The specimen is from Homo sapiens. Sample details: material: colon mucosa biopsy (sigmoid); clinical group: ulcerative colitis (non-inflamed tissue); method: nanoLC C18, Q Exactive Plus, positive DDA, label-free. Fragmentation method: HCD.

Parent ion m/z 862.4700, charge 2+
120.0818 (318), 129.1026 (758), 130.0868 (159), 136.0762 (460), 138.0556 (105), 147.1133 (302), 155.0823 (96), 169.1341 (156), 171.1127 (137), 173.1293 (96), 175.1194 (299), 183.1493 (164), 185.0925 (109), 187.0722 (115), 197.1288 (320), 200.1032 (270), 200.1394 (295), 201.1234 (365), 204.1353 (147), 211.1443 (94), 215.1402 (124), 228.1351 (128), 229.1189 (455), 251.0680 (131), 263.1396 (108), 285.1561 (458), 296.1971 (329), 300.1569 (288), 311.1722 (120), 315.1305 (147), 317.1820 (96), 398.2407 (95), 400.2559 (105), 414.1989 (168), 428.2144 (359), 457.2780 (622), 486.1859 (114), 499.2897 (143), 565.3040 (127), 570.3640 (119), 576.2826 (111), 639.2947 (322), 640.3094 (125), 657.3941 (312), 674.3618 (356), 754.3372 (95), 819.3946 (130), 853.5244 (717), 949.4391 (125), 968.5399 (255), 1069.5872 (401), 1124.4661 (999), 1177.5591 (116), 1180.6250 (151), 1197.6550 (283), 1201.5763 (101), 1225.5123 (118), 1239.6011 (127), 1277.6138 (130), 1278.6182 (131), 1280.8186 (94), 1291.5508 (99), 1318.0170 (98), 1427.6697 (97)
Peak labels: 129.1026 [y1-H2O], 130.0868 [y1-NH3], 147.1133 [y1], 201.1234 [a2], 204.1353 [y2], 229.1189 [b2], 300.1569 [b3], 311.1722 [int. GPVG], 315.1305 [int. DAQ], 400.2559 [y4], 414.1989 [int. DAQV], 428.2144 [b4], 457.2780 [y5], 570.3640 [y6], 657.3941 [y7], 853.5244 [y9], 968.5399 [y10], 1069.5872 [y11], 1180.6250 [y12-NH3], 1197.6550 [y12]
Candidate: LDAQVQTDPVSIGPVGK, confident
Modifications: none; Molecular formula: C75H126N20O26; Calculated mass: 1722.9152 Da; Mass error: +5.9 ppm; Cleavages seen: 13 of 16; Protein match: Breast carcinoma-amplified sequence 1 (BCAS1, O75363); Location: 566-582; Organism: Homo sapiens; Order not fixed by the main ion series: L1-D2, P9-V10, P14-V15